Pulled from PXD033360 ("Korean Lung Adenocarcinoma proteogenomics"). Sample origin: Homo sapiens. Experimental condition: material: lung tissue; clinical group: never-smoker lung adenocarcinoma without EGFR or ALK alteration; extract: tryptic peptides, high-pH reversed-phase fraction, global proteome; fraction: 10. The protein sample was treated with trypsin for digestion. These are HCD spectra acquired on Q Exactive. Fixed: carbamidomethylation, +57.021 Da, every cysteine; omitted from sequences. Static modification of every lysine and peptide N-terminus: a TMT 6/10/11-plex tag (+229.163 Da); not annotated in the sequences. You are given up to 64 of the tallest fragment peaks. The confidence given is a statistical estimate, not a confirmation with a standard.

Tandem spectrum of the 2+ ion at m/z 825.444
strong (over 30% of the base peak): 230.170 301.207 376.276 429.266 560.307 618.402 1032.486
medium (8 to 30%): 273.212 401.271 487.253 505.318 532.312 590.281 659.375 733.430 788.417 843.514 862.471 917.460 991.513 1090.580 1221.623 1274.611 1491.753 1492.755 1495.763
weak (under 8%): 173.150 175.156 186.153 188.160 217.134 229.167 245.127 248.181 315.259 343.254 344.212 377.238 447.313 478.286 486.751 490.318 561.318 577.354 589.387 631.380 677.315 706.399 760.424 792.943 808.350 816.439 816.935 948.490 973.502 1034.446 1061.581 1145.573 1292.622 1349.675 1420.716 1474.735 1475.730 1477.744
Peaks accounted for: 376.276: y1 | 505.318: y2 | 618.402: y3 | 733.430: y4 | 862.471: y5 | 991.513: y6 | 1090.580: y7 | 1221.623: y8 | 1349.675: y9 | 301.207: b1 | 429.266: b2 | 560.307: b3 | 659.375: b4 | 788.417: b5 | 917.460: b6 | 1032.486: b7 | 1145.573: b8 | 1274.611: b9 | 973.502: y6-H2O | 487.253: y6-H2O^2 | 273.212: a1 | 401.271: a2 | 532.312: a3 | 631.380: a4 | 760.424: a5 | 816.439: p-H2O^2 | 816.935: p-NH3^2 | 230.170: tag ion
Top hit: AQMVQ[Deamidated]EDLEK
Reliability: 99%
Modifications: deamidation on Q5
Calculated monoisotopic mass: 1648.8748 Da
Share of listed intensity explained: 71%
Backbone bonds with an ion: 9 of 9
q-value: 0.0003
Protein: Moesin (MSN, P26038)
Measured neutral mass: 1648.873 Da
Residues whose order the peaks leave open: none